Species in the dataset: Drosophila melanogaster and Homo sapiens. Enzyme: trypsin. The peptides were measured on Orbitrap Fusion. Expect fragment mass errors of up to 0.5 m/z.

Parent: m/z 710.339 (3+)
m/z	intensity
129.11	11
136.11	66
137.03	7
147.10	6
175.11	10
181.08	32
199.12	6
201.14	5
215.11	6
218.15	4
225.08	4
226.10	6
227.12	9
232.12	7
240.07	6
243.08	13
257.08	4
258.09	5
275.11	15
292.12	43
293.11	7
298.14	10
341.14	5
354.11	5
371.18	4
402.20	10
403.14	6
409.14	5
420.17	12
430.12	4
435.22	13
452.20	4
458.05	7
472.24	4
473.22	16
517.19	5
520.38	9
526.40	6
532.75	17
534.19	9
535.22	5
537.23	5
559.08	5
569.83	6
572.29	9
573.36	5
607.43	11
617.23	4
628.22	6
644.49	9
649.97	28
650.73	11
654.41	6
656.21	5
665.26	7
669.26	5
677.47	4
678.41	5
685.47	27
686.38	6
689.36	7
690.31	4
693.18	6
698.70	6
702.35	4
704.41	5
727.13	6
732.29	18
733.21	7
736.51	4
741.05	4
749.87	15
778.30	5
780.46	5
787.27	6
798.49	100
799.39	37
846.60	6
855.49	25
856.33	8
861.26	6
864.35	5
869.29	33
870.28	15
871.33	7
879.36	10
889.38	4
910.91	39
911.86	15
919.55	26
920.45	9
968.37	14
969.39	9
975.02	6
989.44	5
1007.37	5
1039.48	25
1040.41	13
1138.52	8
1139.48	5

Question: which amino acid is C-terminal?
It is arginine (R).

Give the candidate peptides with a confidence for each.
YQQNPEAC(cam)VAVHC(cam)VAGLGR
Posterior probability: 99%
Alternative assignments: -

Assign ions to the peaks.
immonium Y (136.11) | y1 (175.11) | y2 (232.12) | b2-NH3 (275.11) | b2 (292.12) | y4 (402.20) | b3 (420.17) | y8²⁺ (435.22) | y5 (473.22) | b4-NH3 (517.19) | y10²⁺ (520.38) | y15³⁺ (532.75) | b4 (534.19) | y11²⁺ (569.83) | y6 (572.29) | y12²⁺ (649.97) | y13²⁺ (685.47) | y7 (732.29) | y7 iso1 (733.21) | y14²⁺ (749.87) | y15²⁺ (798.49) | y16²⁺ or b15-H2O²⁺ (855.49) | b15²⁺ (864.35) | y8 (869.29) | y8 iso1 (870.28) | y17-H2O²⁺ or y17-NH3²⁺ (910.91) | y17²⁺ (919.55) | y9 (968.37) | y9 iso1 (969.39) | y10 (1039.48) | y10 iso1 (1040.41) | y11 (1138.52) | y11 iso1 (1139.48)

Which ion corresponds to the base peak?
The peak at m/z 798.49 is assigned to y15²⁺, which represents the last 15 residues (PEACVAVHCVAGLGR), charge 2+.